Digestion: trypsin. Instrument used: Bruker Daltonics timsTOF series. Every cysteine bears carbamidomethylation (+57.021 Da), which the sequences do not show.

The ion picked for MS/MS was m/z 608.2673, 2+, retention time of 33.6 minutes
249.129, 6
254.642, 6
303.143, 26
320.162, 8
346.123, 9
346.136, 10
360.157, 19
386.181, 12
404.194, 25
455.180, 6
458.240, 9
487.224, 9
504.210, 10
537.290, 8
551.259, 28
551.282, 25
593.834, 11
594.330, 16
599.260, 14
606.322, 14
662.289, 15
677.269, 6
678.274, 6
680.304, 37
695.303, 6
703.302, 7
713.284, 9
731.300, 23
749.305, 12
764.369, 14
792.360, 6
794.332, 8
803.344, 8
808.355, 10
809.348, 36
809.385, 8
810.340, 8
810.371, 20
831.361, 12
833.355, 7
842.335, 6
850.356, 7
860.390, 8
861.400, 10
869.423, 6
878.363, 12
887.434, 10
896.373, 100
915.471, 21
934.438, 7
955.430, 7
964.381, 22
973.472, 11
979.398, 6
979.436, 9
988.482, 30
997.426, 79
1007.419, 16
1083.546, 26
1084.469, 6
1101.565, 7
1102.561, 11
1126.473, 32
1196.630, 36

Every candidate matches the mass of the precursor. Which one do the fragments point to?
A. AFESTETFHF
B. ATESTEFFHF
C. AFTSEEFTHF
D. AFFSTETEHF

C, that is, AFTSEEFTHF. The b and y ion matches total 4 for A, 1 for B, 8 for C and 4 for D.

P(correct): 99%
Explained peaks:
* 303.14 = y2
* 320.16 = b3
* 346.12 = internal-SEE
* 386.18 = y3-H2O
* 404.19 = y3
* 551.26 = y4
* 599.26 = parent-H2O 2+
* 662.29 = y5-H2O
* 680.30 = y5
* 794.33 = b7-H2O
* 809.35 = y6
* 878.36 = y7-H2O
* 896.37 = y7
* 979.40 = y8-H2O
* 997.43 = y8
* 1126.47 = y9-H2O